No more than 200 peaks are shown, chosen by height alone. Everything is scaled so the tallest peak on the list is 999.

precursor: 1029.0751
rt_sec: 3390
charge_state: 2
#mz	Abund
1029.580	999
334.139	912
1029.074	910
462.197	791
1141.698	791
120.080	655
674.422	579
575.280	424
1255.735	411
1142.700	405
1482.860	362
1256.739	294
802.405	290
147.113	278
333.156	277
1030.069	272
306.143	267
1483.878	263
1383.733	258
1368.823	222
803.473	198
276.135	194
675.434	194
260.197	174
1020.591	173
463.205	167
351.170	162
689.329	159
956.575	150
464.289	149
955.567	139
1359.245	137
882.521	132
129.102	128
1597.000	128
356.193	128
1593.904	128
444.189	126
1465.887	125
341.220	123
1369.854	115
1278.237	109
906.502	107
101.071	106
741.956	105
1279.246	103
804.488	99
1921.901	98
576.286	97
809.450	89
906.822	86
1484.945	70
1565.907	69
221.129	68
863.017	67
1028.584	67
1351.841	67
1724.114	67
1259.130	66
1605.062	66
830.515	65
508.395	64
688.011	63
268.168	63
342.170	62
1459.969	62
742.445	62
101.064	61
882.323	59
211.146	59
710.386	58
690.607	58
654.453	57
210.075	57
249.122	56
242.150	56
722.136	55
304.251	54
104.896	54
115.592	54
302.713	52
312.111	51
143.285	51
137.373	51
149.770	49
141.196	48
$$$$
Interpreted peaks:
mz,ion
147.113,y1
260.197,y2
464.289,y4
674.422,y6
803.473,y7
1141.698,y10
1255.735,y11
1368.823,y12
1482.860,y13
334.139,b3
462.197,b4
575.280,b5
689.329,b6
802.405,b7
1383.733,b12
129.102,y1-H2O
955.567,y17-H2O^2
444.189,b4-H2O
306.143,a3
1029.074,parent^2
211.146,PL internal
242.150,QI internal
268.168,PLG internal
276.135,FQ internal
333.156,GFQ internal
341.220,INL internal
356.193,QIN internal
101.071,Q immonium
120.080,F immonium
576.286,b5 iso1
1029.580,parent^2 iso1
1142.700,y10 iso1
1256.739,y11 iso1
Likeliest peptide: [Acetyl]-SGFQINLNPLKEPLGFIK
P(correct): 0.99
PTMs: acetylation on the N-terminus; Molecular formula: C97H153N23O26; Monoisotopic mass: 2056.1357 Da; Precursor mass error: -0.0 ppm; Bond coverage: 11 of 17; Protein: Synaptophysin-like protein 1 (SYPL1, Q16563); Location: 20-37; Residues the ladder does not order: S1-F3, P9-K11, P13-L14, G15-F16

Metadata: The biological source of the sample is Homo sapiens. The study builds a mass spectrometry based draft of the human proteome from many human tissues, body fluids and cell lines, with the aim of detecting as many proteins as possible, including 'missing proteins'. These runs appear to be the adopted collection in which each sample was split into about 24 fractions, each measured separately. The spectra were recorded with HCD fragmentation.